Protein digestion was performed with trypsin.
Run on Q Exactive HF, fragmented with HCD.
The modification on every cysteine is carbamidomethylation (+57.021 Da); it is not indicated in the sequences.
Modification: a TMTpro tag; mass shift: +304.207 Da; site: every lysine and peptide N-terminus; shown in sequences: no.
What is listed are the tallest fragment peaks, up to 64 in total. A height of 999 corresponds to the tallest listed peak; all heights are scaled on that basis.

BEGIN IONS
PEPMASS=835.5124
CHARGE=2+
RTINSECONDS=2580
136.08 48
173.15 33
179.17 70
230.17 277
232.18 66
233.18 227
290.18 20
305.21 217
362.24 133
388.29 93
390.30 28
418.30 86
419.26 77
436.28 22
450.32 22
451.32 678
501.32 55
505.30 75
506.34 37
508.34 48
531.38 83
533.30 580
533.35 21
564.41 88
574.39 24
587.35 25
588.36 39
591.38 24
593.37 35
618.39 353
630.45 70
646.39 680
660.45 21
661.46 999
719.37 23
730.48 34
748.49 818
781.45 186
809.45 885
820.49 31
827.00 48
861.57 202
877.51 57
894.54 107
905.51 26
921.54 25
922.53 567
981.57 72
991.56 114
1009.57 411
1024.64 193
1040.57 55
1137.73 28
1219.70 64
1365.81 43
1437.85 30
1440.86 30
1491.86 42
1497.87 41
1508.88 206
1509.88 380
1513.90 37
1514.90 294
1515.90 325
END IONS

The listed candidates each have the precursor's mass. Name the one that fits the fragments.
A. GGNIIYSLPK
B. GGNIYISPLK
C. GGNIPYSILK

B - GGNIYISPLK.

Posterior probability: 0.99
Ion assignments:
immonium Y: 136.08
whole tag: 305.21
b1: 362.24
b2: 419.26
y1: 451.32
a3: 505.30
b3: 533.30
y2: 564.41
a4: 618.39
b4: 646.39
y3: 661.46
y4-18: 730.48
y4: 748.49
a5: 781.45
b5: 809.45
parent-17^2: 827.00
y5: 861.57
a6: 894.54
b6-17: 905.51
b6: 922.53
a7: 981.57
b7-18: 991.56
b7: 1009.57
y6: 1024.64
y7: 1137.73
b9: 1219.70